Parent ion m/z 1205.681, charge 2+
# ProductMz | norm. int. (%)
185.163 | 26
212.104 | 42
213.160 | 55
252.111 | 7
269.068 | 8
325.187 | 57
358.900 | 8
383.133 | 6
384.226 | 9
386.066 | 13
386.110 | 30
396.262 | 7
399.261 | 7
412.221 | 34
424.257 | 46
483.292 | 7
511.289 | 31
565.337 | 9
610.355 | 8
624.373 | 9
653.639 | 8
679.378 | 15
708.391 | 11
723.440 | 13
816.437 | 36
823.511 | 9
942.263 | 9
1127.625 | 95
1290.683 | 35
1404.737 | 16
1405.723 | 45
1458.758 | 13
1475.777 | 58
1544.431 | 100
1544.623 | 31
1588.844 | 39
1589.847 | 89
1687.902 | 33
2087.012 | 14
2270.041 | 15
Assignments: 565.34 = y5; 679.38 = y6 +N; 816.44 = y7 +H; 1127.63 = y10 +PTL; 1290.68 = y11 +Y; 1404.74 = y12 +N; 1475.78 = y13 +A; 1588.84 = y14 +I; 1687.90 = y15 +V; 213.16 = b2 +IV; 399.26 = b4 +VS; 610.36 = b6 +PN; 723.44 = b7 +L; 185.16 = a2; 212.10 = internal-PN; 252.11 = internal-HN; 325.19 = internal-PNL; 412.22 = internal-SPNL; 424.26 = internal-PNLV
Leading candidate: IVVSPNLVIANYPTLHNFGLTK (confidence 99%)
Chemical formula: C113H180N28O30 | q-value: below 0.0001 | Measured neutral mass: 2409.347 Da | Order taken from the database: I1-V2, V3-S4, P5-N6, P13-L15, F18-K22

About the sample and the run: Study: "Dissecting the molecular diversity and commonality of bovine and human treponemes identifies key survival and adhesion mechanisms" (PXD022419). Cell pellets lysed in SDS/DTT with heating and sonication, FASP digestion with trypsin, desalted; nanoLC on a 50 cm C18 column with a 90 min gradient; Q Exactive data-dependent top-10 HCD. Conditions of this sample: organism: Treponema phagedenis; material: cell pellet. Enzyme: trypsin. For these measurements the instrument was Q Exactive.